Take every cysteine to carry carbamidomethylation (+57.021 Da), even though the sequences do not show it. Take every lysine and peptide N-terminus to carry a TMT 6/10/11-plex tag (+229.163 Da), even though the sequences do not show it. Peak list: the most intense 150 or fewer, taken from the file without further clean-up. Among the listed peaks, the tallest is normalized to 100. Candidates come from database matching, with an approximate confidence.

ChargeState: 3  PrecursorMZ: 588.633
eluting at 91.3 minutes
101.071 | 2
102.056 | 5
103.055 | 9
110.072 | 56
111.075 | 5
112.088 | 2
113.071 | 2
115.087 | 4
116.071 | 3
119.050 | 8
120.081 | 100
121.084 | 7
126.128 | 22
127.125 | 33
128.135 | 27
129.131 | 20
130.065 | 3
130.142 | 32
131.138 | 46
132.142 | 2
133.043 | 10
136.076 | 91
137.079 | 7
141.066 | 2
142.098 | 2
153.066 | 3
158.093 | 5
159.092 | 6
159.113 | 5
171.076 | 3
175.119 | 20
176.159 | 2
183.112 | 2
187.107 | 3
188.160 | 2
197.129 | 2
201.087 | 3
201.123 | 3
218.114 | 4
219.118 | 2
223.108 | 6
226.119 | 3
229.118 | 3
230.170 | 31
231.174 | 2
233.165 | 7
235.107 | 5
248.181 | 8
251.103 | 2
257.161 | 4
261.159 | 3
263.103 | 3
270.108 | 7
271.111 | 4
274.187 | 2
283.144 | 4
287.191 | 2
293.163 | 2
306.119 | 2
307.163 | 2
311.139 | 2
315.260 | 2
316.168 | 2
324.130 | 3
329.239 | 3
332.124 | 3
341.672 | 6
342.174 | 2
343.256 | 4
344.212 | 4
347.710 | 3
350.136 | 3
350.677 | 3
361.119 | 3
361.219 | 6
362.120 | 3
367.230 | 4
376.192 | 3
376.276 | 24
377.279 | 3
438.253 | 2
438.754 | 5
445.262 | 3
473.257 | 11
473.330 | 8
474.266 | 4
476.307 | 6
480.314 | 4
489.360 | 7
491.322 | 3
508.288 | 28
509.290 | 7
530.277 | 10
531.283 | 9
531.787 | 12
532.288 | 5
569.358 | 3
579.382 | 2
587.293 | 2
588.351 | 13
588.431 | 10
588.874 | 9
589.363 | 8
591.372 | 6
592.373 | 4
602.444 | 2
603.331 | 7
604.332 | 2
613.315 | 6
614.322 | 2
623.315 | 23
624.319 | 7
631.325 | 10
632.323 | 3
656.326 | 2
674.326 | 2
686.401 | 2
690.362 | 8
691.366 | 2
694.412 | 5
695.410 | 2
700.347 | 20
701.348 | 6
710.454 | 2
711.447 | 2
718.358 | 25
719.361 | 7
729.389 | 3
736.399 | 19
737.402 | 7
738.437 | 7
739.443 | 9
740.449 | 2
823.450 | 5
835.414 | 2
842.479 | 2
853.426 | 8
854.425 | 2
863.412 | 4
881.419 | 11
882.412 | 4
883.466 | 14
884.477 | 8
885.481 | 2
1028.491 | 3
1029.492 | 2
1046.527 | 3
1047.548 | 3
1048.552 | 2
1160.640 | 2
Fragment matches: 175.119 = y(1) +R; 274.187 = y(2) +V; 361.219 = y(3) +S; 508.288 = y(4) +F; 623.315 = y(5) +D; 736.399 = y(6) +L; 883.466 = y(7) +F; 1046.527 = y(8) +Y; 287.191 = b(1) +G; 344.212 = b(2) +G; 473.257 = b(3) +E; 530.277 = b(4) +G; 631.325 = b(5) +T; 718.358 = b(6) +S; 881.419 = b(7) +Y; 1028.491 = b(8) +F; 158.093 = y(1)-NH3; 257.161 = y(2)-NH3; 613.315 = b(5)-H2O; 700.347 = b(6)-H2O; 863.412 = b(7)-H2O; 445.262 = a(3); 603.331 = a(5); 690.362 = a(6); 853.426 = a(7); 159.113 = internal-SV-CO; 187.107 = internal-SV; 201.123 = internal-LD-CO; 223.108 = internal-SY-CO; 229.118 = internal-LD; 233.165 = internal-FL-CO; 235.107 = internal-FS; 251.103 = internal-SY; 261.159 = internal-FL; 263.103 = internal-DF; 283.144 = internal-YF-CO; 311.139 = internal-YF; 332.124 = internal-DFS-H2O; 350.136 = internal-DFS; 102.056 = imm. E; 112.088 = imm. R-NH3; 120.081 = imm. F; 136.076 = imm. Y; 230.170 = intact tag; 126.128 = reporter; 127.125 = reporter; 128.135 = reporter; 129.131 = reporter; 130.142 = reporter; 131.138 = reporter; 121.084 = imm. F M+1; 132.142 = reporter M+1; 137.079 = imm. Y M+1; 231.174 = intact tag M+1; 509.290 = y(4) M+1; 604.332 = a(5) M+1; 614.322 = b(5)-H2O M+1; 624.319 = y(5) M+1; 632.323 = b(5) M+1; 691.366 = a(6) M+1; 701.348 = b(6)-H2O M+1; 719.361 = b(6) M+1; 737.402 = y(6) M+1; 854.425 = a(7) M+1; 884.477 = y(7) M+1; 885.481 = y(7) M+2; 1029.492 = b(8) M+1
Sequence: GGEGTSYFLDFSVR - 0.99
Calculated mass: 1762.8729 Da; Share of listed intensity explained: 66%; Bonds covered: 13 of 13; Observed mass: 1762.877 Da; Order taken from the database: none

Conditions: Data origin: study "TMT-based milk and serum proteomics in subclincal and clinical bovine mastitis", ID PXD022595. Taxonomy: Bos taurus. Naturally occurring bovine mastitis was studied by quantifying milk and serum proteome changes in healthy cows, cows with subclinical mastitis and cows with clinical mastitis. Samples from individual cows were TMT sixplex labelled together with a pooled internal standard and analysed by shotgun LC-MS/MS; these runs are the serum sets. Sample details: material: serum. Peptides were produced with trypsin as the protease. Mass spectrometer: Q Exactive.